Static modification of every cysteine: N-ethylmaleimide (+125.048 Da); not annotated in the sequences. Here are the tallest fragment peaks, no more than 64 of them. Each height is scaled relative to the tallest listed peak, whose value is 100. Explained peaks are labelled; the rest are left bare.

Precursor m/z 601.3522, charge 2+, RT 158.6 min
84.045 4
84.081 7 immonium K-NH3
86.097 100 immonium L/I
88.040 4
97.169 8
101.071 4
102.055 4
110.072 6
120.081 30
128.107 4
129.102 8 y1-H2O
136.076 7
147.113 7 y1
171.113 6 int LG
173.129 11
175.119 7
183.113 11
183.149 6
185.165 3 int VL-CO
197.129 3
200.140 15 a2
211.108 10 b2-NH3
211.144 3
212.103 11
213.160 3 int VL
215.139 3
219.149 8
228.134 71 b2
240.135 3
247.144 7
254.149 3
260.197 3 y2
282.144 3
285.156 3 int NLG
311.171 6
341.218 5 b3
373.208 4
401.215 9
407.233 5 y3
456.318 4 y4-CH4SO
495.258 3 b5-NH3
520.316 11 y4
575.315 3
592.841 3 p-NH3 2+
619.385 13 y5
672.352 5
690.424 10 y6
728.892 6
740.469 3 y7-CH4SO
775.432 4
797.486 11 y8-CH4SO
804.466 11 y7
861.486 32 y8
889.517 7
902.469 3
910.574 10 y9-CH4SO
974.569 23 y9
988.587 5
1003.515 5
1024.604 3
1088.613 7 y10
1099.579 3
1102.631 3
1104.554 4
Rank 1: INLGNAVLM(ox)LK (very high, 99%)
Formula: C53H96N14O15S | Intensity explained: 64% | Backbone bonds with an ion: 10 of 10 | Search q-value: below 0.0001 | Taxon: Drosophila melanogaster | Neutral mass: 1200.690 Da

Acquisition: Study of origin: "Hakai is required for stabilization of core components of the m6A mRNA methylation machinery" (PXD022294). The biological source of the sample is Drosophila melanogaster. Experimental condition: strain: S2R+; material: cells; genotype: control knockdown (lacZ dsRNA). Enzyme used for proteolysis: trypsin. Instrument: Q Exactive Plus (fragmentation by HCD).